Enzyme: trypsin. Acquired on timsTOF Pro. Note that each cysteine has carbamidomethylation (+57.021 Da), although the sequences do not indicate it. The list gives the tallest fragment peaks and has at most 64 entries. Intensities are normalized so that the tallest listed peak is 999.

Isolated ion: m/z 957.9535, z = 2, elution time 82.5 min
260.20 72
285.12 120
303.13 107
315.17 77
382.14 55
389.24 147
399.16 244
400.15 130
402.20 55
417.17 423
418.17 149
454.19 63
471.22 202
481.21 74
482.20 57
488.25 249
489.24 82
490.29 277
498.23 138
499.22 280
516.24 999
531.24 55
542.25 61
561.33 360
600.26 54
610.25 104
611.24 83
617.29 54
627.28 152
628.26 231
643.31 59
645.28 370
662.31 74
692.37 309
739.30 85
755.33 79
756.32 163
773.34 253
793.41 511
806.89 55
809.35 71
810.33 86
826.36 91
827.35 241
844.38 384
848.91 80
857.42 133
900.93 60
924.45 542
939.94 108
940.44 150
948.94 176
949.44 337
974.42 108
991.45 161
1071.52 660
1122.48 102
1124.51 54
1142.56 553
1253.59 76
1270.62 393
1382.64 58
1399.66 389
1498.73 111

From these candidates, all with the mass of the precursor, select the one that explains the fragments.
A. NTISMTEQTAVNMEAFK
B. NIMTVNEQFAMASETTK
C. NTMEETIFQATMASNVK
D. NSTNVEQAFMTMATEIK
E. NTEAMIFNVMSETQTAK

The answer is NSTNVEQAFMTMATEIK, option D.

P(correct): 99%
Fragment assignments: 260.20 y2, 285.12 b3-H2O, 303.13 b3, 315.17 internal TNV, 389.24 y3, 399.16 b4-H2O, 400.15 b4-NH3, 402.20 internal STNV, 417.17 b4, 471.22 internal NVEQ, 488.25 a5, 490.29 y4, 498.23 b5-H2O, 499.22 b5-NH3, 516.24 b5, 561.33 y5, 617.29 a6, 627.28 b6-H2O, 628.26 b6-NH3, 645.28 b6, 692.37 y6, 755.33 b7-H2O, 756.32 b7-NH3, 773.34 b7, 793.41 y7, 806.89 y14++, 826.36 b8-H2O, 827.35 b8-NH3, 844.38 b8, 848.91 y15-NH3++, 857.42 y15++, 900.93 y16++, 924.45 y8, 948.94 precursor-H2O++, 949.44 precursor-NH3++, 974.42 b9-NH3, 991.45 b9, 1071.52 y9, 1122.48 b10, 1142.56 y10, 1253.59 y11-NH3, 1270.62 y11, 1382.64 y12-NH3, 1399.66 y12, 1498.73 y13